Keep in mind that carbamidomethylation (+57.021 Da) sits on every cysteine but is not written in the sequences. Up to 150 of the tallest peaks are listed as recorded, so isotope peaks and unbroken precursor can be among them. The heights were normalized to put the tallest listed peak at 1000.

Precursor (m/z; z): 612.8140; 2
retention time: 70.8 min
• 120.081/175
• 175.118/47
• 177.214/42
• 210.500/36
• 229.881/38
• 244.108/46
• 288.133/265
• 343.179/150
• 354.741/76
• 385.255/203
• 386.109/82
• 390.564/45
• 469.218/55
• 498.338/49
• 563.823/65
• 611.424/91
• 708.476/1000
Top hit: FGT[Phospho]MPLLPIR
Certainty: very high, 99%
Molecular formula: C54H90N13O15PS
Theoretical neutral mass: 1223.6138 Da
Precursor error: -0.3 ppm
Cleavages seen: 5 of 9
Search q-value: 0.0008
Precursor neutral mass: 1223.613 Da
Order not fixed by the main ion series: F1-T3, P5-L6, P8-I9
Marked peaks:
120.081: imm(F)
175.118: y1
288.133: b3-H3PO4
354.741: y6++
385.255: y3
386.109: b3
498.338: y4
563.823: p-H3PO4++
708.476: y6

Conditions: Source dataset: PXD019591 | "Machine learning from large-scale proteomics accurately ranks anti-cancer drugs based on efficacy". The sample was prepared from Homo sapiens. The sample: material: cancer cell line. Protease for the digest: trypsin. What were the spectra measured on? Q Exactive Plus.